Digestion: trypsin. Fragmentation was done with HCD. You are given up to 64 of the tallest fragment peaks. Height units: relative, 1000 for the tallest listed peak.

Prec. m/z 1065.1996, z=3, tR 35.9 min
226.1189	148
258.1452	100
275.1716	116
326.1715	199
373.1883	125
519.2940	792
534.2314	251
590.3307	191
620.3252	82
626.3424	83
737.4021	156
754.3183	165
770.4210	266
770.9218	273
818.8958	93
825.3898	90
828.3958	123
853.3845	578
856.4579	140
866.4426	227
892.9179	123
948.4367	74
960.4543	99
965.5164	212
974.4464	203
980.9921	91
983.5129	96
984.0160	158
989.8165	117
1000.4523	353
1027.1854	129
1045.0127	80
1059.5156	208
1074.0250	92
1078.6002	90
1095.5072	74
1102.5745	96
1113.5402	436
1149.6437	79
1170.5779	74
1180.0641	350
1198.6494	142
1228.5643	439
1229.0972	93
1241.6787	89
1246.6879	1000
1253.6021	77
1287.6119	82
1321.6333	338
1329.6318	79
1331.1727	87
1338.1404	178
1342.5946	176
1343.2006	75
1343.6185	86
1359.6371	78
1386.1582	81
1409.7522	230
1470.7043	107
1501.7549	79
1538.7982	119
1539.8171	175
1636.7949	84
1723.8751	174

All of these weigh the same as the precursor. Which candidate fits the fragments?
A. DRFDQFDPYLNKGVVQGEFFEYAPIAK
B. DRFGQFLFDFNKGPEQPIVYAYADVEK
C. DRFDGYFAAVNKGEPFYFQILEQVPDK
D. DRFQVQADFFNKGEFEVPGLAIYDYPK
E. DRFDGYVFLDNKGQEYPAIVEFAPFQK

DRFDGYVFLDNKGQEYPAIVEFAPFQK, candidate E.

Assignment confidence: 99%
Ions assigned:
258.15	y2-NH3
275.17	y2
373.19	internal PFQ
519.29	y4
534.23	b4
590.33	y5
737.40	y6
754.32	b6
825.39	a7
828.40	b14 2+
853.38	b7
866.44	y7
892.92	b15 2+
965.52	y8
974.45	b16 2+
983.51	y17 2+
984.02	y17 2+ isotope
1000.45	b8
1059.52	precursor-NH3 3+
1078.60	y9
1113.54	b9
1149.64	y10
1228.56	b10
1229.10	b21 2+
1246.69	y11
1329.63	b23-NH3 2+
1338.14	b23 2+
1342.59	b11
1409.75	y12
1470.70	b12
1538.80	y13
1723.88	y15